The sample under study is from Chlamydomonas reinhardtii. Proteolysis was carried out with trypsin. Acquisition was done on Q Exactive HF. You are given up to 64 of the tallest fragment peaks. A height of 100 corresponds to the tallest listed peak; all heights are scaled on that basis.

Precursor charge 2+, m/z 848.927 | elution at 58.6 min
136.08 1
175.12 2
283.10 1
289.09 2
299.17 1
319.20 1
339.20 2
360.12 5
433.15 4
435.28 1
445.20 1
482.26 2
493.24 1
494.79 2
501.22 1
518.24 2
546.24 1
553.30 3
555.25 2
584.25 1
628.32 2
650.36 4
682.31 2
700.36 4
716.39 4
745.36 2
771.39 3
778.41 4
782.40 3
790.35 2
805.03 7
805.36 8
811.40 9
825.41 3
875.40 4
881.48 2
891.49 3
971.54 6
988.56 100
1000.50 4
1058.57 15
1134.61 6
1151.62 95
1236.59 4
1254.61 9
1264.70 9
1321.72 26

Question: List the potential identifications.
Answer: SC(+57.02)QGIYPLQNTFIR (near certain, 99%)

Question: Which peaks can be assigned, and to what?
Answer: 175.12 y1+; 435.28 y3+; 650.36 y5+; 778.41 y6+; 891.49 y7+; 988.56 y8+; 494.79 y8++; 1151.62 y9+; 1264.70 y10+; 1321.72 y11+; 433.15 b4+; 546.24 b5+; 971.54 y8-NH3+; 1134.61 y9-NH3+; 716.39 y12-H2O++; 518.24 a5+; 299.17 internal QGI; 339.20 internal PLQ; 136.08 immonium Y

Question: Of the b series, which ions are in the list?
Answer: b4 and b5.

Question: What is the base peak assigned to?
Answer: What appears at m/z 988.56 is y8+, namely the last 8 residues (PLQNTFIR), charge 1+.

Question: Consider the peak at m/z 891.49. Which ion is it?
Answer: The peak at m/z 891.49 comes from y7+, that is, the last 7 residues (LQNTFIR), charge 1+.

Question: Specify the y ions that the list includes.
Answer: y1, y3, y5, y6, y7, y8, y9, y10 and y11.